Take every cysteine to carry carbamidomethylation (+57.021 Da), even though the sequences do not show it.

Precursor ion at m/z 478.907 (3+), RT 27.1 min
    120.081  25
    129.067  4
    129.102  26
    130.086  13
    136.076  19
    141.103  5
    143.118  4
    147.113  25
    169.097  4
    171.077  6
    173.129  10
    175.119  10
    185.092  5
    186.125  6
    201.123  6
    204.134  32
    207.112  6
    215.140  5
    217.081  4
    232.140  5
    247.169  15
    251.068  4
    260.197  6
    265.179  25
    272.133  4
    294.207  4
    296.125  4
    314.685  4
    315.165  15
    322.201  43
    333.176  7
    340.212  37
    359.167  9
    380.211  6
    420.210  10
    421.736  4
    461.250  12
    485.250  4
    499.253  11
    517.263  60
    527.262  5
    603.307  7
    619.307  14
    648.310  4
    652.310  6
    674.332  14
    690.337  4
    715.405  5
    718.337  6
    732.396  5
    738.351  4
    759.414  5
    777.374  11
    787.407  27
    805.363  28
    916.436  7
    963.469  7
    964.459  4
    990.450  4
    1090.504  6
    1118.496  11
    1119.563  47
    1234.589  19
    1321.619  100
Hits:
#1 ISN[Deamidated]RPAFMPSEGK - weak, 45%
#2 LSN[Deamidated]RPAFMPSEGK - weak, 45%
Annotated peaks, assuming the first:
y_1+ +K	147.113
y_2+ +G	204.134
y_3+ +E	333.176
y_4+ +S	420.210
y_5+ +P	517.263
y_6+ +M	648.310
y_9+ +PAF	963.469
y_10+ +R	1119.563
y_11+ +N[Deamidated]	1234.589
y_12+ +S	1321.619
b_2+ +IS	201.123
b_7+	787.407
y_1-H2O+	129.102
y_1-NH3+	130.086
y_2-H2O+	186.125
y_3-H2O+	315.165
y_5-H2O+	499.253
y_12-H2O++	652.310
a_2+	173.129
a_7+	759.414
internal PA-CO	141.103
internal PA	169.097
internal PS	185.092
internal SE	217.081
internal SN[Deamidated]R	359.167
immonium F	120.081

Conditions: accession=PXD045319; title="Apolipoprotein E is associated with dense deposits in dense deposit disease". organism=Homo sapiens. Proteolysis was carried out with trypsin.